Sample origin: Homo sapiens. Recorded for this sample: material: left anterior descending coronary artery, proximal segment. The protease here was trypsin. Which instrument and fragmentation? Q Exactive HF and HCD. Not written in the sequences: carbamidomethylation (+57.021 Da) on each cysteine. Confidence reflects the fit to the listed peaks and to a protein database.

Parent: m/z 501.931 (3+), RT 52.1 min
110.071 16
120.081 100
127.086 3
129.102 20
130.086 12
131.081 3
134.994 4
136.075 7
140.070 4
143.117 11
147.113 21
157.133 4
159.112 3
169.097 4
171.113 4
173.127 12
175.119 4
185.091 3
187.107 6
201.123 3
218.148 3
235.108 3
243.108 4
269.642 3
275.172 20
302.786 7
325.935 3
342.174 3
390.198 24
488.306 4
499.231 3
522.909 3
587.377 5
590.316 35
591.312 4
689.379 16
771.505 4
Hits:
#1 VNQPASFAVSLN(deam)GAK (99%)
Modified residues: deamidation on N12 | Share of listed intensity explained: 75% | Cleavages seen: 7 of 14 | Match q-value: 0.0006 | Protein: Filamin-A (FLNA, P21333) | Residues: 2347-2361 | Protein's organism: Homo sapiens | Neutral mass: 1502.771 Da | Stretches of unproven order: V1-Q3, P4-A8, S10-L11
Fragment ions: y1 = 147.113 | y2 = 218.148 | y3 = 275.172 | y4 = 390.198 | y6 = 590.316 | y7 = 689.379 | b3 = 342.174 | y1-H2O = 129.102 | y1-NH3 = 130.086 | y2-NH3 = 201.123 | AV-CO internal = 143.117 | VS-CO internal = 159.112 | PA internal = 169.097 | AV internal = 171.113 | VS internal = 187.107 | SF internal = 235.108 | NQ internal = 243.108 | imm F = 120.081